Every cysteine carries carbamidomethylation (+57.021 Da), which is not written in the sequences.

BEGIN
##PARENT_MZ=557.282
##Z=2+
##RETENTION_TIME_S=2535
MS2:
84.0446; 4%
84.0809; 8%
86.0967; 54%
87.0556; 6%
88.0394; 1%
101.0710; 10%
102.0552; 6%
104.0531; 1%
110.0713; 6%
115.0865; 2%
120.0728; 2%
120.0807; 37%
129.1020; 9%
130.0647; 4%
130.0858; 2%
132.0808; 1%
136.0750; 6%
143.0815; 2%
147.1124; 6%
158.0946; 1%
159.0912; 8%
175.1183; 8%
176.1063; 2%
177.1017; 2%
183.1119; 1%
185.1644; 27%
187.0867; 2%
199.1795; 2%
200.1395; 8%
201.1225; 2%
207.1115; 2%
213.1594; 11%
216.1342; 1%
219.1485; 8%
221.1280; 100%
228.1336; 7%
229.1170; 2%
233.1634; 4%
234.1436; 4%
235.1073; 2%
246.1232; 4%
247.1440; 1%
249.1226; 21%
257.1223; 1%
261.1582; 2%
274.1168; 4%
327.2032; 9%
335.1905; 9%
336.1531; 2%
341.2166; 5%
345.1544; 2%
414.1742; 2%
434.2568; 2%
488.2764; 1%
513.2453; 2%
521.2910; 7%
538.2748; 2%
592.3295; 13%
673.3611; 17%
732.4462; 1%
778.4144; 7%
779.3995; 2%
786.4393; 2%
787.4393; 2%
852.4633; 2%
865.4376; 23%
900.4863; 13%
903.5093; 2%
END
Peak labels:
84.0809 imm K-NH3
120.0807 imm F
129.1020 y1-H2O
130.0858 y1-NH3
147.1124 y1
159.0912 imm W
183.1119 int VT-H2O
201.1225 int VT
207.1115 int FS-CO
216.1342 y2-H2O
221.1280 a2
234.1436 y2
235.1073 int FS
246.1232 int SW-CO
249.1226 b2
274.1168 int SW
335.1905 y3
336.1531 b3
345.1544 int SWA
434.2568 y4
521.2910 y5
592.3295 y6
778.4144 y7
865.4376 y8
Best hit: TFSWASVTSK
Chance of being right: 0.99
Calculated monoisotopic mass: 1112.5502 Da; Explained intensity: 52%; Precursor neutral mass: 1112.549 Da; Order not fixed by the main ion series: T1-F2

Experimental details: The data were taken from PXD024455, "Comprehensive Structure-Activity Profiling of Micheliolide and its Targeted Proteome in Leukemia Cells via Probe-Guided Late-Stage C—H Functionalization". Sampled organism(s): Homo sapiens. Sample conditions: strain: M9-ENL1; material: cell lysate; extract: neutravidin pull-down with biotinylated micheliolide probe. Protease for the digest: trypsin. Data were collected with HCD fragmentation on Q Exactive Plus.